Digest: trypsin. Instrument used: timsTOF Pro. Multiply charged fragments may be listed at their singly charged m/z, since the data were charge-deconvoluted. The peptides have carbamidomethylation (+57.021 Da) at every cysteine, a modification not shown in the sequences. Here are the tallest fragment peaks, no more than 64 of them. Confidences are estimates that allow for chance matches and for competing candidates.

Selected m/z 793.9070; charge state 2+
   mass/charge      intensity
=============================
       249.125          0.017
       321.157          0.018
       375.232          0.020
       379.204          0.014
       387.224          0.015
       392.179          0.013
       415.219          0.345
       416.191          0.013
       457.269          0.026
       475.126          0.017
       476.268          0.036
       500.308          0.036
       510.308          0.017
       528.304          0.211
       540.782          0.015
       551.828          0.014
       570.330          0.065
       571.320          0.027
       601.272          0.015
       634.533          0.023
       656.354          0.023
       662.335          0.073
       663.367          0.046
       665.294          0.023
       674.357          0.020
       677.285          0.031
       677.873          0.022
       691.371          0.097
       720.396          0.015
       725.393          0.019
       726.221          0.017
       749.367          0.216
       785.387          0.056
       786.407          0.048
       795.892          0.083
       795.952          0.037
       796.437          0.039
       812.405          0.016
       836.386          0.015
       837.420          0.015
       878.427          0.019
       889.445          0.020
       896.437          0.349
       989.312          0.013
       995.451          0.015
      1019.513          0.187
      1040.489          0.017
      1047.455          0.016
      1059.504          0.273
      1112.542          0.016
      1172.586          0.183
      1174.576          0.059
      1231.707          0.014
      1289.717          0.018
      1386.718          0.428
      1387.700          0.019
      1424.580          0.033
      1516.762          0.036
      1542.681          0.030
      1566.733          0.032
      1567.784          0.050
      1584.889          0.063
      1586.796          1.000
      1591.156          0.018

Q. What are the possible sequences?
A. AEK(hib)LYFSDATLDK
Match confidence: probable, 90%

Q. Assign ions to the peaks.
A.
p 1586.796
y11 1386.718
y8 896.437
b3 415.219
y9 1059.504
y7 749.367
b4 528.304
y10 1172.586
b5 691.371
y6 662.335
p-NH3++ 785.387
a4 500.308
y4 476.268
EK(hib)L internal 457.269
y8-H2O 878.427
b8 1040.489
a3 387.224

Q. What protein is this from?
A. Prolow-density lipoprotein receptor-related protein 1 (Lrp1, Q91ZX7), residues 2389 to 2401.

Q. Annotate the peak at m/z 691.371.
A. m/z 691.371 represents b5, namely the first 5 residues (AEKLY), charge 1+.